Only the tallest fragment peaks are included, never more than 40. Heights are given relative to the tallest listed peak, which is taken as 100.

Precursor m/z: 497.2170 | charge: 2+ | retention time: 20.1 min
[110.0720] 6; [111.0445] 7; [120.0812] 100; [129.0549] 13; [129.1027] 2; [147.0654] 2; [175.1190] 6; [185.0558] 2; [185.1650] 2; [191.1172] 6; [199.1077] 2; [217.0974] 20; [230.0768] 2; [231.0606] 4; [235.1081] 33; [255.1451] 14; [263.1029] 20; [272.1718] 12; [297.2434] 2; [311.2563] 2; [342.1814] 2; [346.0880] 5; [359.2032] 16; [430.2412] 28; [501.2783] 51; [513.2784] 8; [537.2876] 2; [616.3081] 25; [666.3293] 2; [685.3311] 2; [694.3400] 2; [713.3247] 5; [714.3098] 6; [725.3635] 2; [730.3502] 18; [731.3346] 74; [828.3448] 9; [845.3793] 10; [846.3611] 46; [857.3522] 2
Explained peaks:
  120.08 imm F
  175.12 y1
  231.06 internal DN(+0.98)
  235.11 a2
  255.15 y2-17
  263.10 b2
  272.17 y2
  342.18 y3-17
  346.09 internal DN(+0.98)D
  359.20 y3
  430.24 y4
  501.28 y5
  616.31 y6
  713.32 y7-18
  714.31 y7-17
  731.33 y7
  828.34 y8-18
  846.36 y8
Best candidate: FDN(+0.98)DAASPR
Reliability: firm
Chemical formula: C41H60N12O17; Monoisotopic mass: 992.4199 Da; Precursor mass error: -0.5 ppm; Protein: HLA class I histocompatibility antigen, alpha chain E (HLA-E, P13747); Protein positions: 57-65; Observed mass: 992.419 Da; Residues the ladder does not order: none

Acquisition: Sampled organism(s): Homo sapiens. For digestion, trypsin was used. These are HCD spectra.